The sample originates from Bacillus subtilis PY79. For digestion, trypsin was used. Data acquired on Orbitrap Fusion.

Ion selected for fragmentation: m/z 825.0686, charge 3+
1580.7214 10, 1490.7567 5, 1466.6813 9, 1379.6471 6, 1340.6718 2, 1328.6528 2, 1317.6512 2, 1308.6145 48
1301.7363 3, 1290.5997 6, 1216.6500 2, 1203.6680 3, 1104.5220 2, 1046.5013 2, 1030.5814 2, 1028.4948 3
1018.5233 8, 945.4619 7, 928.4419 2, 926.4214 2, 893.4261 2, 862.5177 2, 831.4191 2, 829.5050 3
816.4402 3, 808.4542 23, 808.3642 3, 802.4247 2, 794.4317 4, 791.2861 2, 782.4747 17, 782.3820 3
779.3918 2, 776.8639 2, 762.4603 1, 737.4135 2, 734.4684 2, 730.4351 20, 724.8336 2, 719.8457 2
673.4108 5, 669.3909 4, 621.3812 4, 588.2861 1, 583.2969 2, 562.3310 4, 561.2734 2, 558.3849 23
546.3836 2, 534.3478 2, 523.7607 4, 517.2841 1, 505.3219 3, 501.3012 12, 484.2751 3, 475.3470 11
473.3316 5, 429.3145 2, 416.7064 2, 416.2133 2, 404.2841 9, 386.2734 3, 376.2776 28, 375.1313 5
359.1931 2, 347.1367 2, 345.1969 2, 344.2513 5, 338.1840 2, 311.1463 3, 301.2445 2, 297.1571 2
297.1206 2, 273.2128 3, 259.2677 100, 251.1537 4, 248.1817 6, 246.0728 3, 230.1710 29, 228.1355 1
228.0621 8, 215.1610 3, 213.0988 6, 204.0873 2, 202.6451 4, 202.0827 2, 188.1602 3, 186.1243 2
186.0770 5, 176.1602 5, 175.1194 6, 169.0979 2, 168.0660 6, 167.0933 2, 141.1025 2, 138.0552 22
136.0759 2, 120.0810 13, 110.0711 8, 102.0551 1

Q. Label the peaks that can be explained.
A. 376.2776 = y1 | 475.3470 = y2 | 737.4135 = y4 | 794.4317 = y5 | 386.2734 = b1 | 501.3012 = b2 | 251.1537 = b2++ | 359.1931 = b4++ | 831.4191 = b5 | 416.2133 = b5++ | 945.4619 = b6 | 523.7607 = b7++ | 1308.6145 = b9 | 1379.6471 = b10 | 1466.6813 = b11 | 1580.7214 = b12 | 926.4214 = b15++ | 558.3849 = y3-CH4SO | 673.4108 = y4-CH4SO | 730.4351 = y5-CH4SO | 829.5050 = y6-CH4SO | 1030.5814 = y8-CH4SO | 1216.6500 = y10-CH4SO | 484.2751 = b2-NH3 | 928.4419 = b6-NH3 | 1028.4948 = b7-H2O | 588.2861 = b8-H2O++ | 1290.5997 = b9-H2O | 724.8336 = b11-H2O++ | 102.0551 = immonium E | 120.0810 = immonium F | 230.1710 = tag ion

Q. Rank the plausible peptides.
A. [+229.1629]-RN[+0.9840]SENNTFDASNVGN[+0.9840]M[+15.9949]VK[+229.1629]
Estimated confidence: 99%

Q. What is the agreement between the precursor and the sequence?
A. Calculation gives m/z 825.0725, hence an error of -4.7 ppm.